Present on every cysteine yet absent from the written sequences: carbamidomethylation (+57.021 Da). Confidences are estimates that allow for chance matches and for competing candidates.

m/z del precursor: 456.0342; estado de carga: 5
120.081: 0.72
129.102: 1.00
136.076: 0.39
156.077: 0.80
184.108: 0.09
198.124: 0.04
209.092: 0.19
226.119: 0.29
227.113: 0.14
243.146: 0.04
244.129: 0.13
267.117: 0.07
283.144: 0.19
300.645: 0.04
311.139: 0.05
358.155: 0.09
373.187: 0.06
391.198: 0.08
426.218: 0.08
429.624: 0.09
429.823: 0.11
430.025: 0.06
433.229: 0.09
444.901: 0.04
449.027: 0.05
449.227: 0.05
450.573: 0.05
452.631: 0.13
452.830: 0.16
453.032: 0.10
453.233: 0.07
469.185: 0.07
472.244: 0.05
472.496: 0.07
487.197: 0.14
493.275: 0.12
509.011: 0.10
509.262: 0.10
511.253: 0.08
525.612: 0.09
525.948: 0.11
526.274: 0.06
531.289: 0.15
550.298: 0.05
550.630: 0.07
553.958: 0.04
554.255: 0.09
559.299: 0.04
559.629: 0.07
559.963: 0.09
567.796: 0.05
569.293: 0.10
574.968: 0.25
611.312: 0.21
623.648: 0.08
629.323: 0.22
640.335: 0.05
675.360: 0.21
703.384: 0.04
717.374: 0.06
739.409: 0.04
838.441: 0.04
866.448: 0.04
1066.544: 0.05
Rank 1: DKFYMNKKSLQRHIEMAH (99%)
Mods: none
Monoisotopic mass: 2275.1354 Da
Mass error: -0.3 ppm
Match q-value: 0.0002
Source protein: Zinc finger protein Xfin-like (LOC113504581, A0A7E5WRG6)
Residues: 1577-1594
Observed mass: 2275.135 Da
Order taken from the database: D1-K2, Q11-H13
Fragment assignments: 156.077 y1+, 227.113 y2+, 358.155 y3+, 487.197 y4+, 300.645 y5++, 511.253 y8++, 567.796 y9++, 611.312 y10++, 675.360 y11++, 450.573 y11+++, 739.409 y12++, 493.275 y12+++, 531.289 y13+++, 574.968 y14+++, 629.323 y15+++, 244.129 b2+, 391.198 b3+, 559.629 b13+++, 640.335 b15+++, 469.185 y4-H2O+, 226.119 b2-H2O+, 373.187 b3-H2O+, 452.631 precursor-NH3^5, 243.146 int. NK, 283.144 int. FY-CO, 311.139 int. FY, 120.081 immonium F, 136.076 immonium Y, 452.830 precursor-NH3^5 M+1, 453.032 precursor-NH3^5 M+2, 453.233 precursor-NH3^5 M+3, 559.963 b13+++ M+1

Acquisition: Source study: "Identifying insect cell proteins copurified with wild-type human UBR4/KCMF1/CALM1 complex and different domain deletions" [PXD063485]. This sample is of Trichoplusia ni origin. Sample details: strain: High Five cells; material: purified recombinant human UBR4/KCMF1/CALM1 complex with copurified insect proteins; extract: HisTrap affinity and size-exclusion purification. Cleaved with Asp-N. Instrument = Orbitrap Exploris 480; fragmentation = HCD.